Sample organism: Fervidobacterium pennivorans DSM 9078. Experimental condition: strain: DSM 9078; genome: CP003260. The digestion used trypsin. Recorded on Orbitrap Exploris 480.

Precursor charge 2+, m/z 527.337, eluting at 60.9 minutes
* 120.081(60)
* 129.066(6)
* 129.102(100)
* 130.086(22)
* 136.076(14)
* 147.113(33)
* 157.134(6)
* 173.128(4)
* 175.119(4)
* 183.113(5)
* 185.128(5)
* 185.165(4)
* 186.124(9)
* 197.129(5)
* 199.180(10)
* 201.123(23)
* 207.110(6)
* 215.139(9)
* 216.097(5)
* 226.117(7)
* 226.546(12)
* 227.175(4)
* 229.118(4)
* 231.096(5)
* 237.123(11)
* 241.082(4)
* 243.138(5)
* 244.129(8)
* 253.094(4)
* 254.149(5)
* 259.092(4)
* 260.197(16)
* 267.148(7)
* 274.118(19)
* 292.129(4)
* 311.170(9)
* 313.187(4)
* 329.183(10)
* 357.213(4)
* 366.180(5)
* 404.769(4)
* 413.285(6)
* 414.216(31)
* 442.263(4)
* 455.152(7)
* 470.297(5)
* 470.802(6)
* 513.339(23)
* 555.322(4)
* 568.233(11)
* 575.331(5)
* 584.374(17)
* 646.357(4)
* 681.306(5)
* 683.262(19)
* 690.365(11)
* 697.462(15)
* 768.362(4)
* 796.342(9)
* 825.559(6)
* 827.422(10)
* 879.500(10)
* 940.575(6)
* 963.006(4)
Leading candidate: IDKLAPGVLK
Est. probability: 99%
Molecular formula: C49H88N12O13
Calculated monoisotopic mass: 1052.6594 Da
Protein's organism: Fervidobacterium pennivorans
Observed mass: 1052.659 Da
Assignments:
* 120.081(60) ?
* 129.066(6) ?
* 129.102(100) y1-H2O
* 130.086(22) y1-NH3
* 136.076(14) ?
* 147.113(33) y1
* 157.134(6) ?
* 173.128(4) ?
* 175.119(4) ?
* 183.113(5) ?
* 185.128(5) ?
* 185.165(4) ?
* 186.124(9) ?
* 197.129(5) ?
* 199.180(10) ?
* 201.123(23) a2
* 207.110(6) ?
* 215.139(9) ?
* 216.097(5) ?
* 226.117(7) int APG
* 226.546(12) ?
* 227.175(4) ?
* 229.118(4) b2
* 231.096(5) ?
* 237.123(11) ?
* 241.082(4) ?
* 243.138(5) ?
* 244.129(8) ?
* 253.094(4) ?
* 254.149(5) int PGV
* 259.092(4) ?
* 260.197(16) y2
* 267.148(7) ?
* 274.118(19) ?
* 292.129(4) ?
* 311.170(9) ?
* 313.187(4) ?
* 329.183(10) ?
* 357.213(4) b3
* 366.180(5) ?
* 404.769(4) y8-NH3^2
* 413.285(6) y8^2
* 414.216(31) ?
* 442.263(4) ?
* 455.152(7) ?
* 470.297(5) b4
* 470.802(6) ?
* 513.339(23) y5
* 555.322(4) ?
* 568.233(11) ?
* 575.331(5) ?
* 584.374(17) y6
* 646.357(4) ?
* 681.306(5) ?
* 683.262(19) ?
* 690.365(11) ?
* 697.462(15) y7
* 768.362(4) ?
* 796.342(9) ?
* 825.559(6) y8
* 827.422(10) ?
* 879.500(10) ?
* 940.575(6) y9
* 963.006(4) ?